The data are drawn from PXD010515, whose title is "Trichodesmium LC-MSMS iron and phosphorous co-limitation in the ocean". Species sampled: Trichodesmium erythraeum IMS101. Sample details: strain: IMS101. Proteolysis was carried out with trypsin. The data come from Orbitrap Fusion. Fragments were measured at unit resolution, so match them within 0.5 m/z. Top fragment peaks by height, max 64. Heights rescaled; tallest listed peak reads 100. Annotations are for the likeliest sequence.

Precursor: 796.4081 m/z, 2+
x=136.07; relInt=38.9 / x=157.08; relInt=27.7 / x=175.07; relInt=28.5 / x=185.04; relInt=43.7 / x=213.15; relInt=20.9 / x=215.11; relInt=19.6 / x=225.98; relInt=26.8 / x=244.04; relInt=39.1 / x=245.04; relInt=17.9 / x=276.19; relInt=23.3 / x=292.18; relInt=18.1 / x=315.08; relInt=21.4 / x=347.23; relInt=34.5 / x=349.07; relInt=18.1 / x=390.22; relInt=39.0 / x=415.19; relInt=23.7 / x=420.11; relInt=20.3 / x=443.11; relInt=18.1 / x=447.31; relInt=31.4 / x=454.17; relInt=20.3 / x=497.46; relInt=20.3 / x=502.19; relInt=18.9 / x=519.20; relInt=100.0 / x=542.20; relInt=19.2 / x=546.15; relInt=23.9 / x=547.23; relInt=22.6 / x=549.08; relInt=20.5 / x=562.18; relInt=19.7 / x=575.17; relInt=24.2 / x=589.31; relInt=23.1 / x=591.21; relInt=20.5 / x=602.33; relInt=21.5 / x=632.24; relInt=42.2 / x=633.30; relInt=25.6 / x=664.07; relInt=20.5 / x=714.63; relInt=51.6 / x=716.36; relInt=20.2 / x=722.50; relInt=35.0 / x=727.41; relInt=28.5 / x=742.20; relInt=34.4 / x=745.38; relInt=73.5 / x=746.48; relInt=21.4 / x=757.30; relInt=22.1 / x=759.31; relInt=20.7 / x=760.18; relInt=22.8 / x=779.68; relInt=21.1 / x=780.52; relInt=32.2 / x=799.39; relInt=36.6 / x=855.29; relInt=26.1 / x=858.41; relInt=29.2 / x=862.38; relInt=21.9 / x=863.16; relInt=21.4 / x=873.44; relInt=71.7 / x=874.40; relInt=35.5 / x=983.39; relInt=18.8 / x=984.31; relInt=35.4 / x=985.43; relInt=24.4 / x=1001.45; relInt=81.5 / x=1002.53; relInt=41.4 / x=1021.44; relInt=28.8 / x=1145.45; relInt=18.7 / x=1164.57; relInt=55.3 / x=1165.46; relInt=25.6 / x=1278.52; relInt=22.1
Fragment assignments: 175.07 y1 | 390.22 y3 | 519.20 y4 | 632.24 y5 | 745.38 y6 | 873.44 y7 | 1001.45 y8 | 1164.57 y9 | 1278.52 y10 | 185.04 b2 | 591.21 b5 | 502.19 y4-NH3 | 727.41 y6-H2O | 157.08 a2 or y1-H2O | 136.07 immonium Y | 746.48 y6 13C | 874.40 y7 13C | 1002.53 y8 13C | 1165.46 y9 13C
Rank 1: LAENYQQLIETNR (secure)
Modifications: none | Formula: C68H110N20O24 | Calculated monoisotopic mass: 1590.8002 Da | Organism: Trichodesmium erythraeum | Measured neutral mass: 1590.802 Da | Residues the ladder does not order: L1-A2, T11-N12